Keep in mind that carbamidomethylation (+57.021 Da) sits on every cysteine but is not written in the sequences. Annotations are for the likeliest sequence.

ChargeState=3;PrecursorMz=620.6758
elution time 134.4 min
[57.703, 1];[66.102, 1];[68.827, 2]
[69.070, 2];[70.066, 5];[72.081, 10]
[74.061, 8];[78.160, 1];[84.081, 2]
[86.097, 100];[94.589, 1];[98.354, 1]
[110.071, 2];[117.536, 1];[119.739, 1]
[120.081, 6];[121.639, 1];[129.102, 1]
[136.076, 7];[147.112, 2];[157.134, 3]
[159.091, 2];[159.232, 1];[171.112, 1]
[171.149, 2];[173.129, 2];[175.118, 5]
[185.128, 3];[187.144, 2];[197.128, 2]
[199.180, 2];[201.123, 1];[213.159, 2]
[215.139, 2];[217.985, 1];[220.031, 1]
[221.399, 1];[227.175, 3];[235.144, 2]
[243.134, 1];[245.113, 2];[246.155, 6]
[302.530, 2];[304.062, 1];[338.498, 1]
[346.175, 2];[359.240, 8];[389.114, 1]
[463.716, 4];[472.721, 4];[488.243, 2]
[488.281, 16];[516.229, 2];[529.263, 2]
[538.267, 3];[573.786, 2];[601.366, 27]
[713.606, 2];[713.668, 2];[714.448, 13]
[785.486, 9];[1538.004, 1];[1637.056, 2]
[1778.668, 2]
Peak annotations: 175.118 = y1 +R, 246.155 = y2 +A, 359.240 = y3 +L, 488.281 = y4 +E, 601.366 = y5 +I, 714.448 = y6 +I, 785.486 = y7 +A, 516.229 = b5, 74.061 = a1, 171.112 = a2, 157.134 = int(LA-CO), 185.128 = int(LA), 187.144 = int(TL-CO), 197.128 = int(TL-H2O), 199.180 = int(II-CO), 215.139 = int(TL), 227.175 = int(II), 243.134 = int(IE), 346.175 = int(TPF), 70.066 = imm(P), 86.097 = imm(L/I), 120.081 = imm(F)
Putative IDs:
* TPSETPFTTLAIIELAR (prob. 0.99)
Mods: none
Molecular formula: C84H138N20O27
Monoisotopic mass: 1859.0040 Da
Order not shown by the fragments: T1-T5, P6-L10

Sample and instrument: Organism(s): Cryptococcus neoformans VNI. Sample details: strain: clinical isolate 2807 (VNI); material: cytoplasmic protein extract of yeast cells; medium: minimal medium. Cleaved with trypsin. Note that the instrument was Q Exactive HF.